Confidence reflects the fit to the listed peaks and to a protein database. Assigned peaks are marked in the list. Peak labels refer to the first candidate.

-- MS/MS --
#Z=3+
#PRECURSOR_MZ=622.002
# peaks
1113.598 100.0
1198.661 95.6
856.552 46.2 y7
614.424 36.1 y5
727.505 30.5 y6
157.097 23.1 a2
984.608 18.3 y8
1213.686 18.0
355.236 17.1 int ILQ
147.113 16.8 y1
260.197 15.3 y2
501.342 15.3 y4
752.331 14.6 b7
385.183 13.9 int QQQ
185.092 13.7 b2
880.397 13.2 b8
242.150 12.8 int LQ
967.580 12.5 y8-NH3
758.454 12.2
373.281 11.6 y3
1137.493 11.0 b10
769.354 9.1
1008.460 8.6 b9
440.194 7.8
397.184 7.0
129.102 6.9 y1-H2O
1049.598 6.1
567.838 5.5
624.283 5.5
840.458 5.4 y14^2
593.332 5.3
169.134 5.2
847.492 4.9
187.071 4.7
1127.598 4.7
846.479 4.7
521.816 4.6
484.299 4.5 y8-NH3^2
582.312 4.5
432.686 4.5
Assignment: SPTSHNQQQEILQILK (prob. 99%)
Theoretical neutral mass: 1862.9850 Da
Intensity explained: 53%
Bond coverage: 10 of 15
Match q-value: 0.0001

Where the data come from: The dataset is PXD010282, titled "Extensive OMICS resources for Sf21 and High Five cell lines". The study's record names Spodoptera frugiperda and Trichoplusia ni. Conditions of this sample: strain: High Five; material: cells; extract: tryptic peptides, high pH reversed-phase prefractionated; method: MaxQuant Andromeda peak list, HCD FTMS. The sample was digested using trypsin. Charge deconvolution was applied to those fragments whose charge was readable.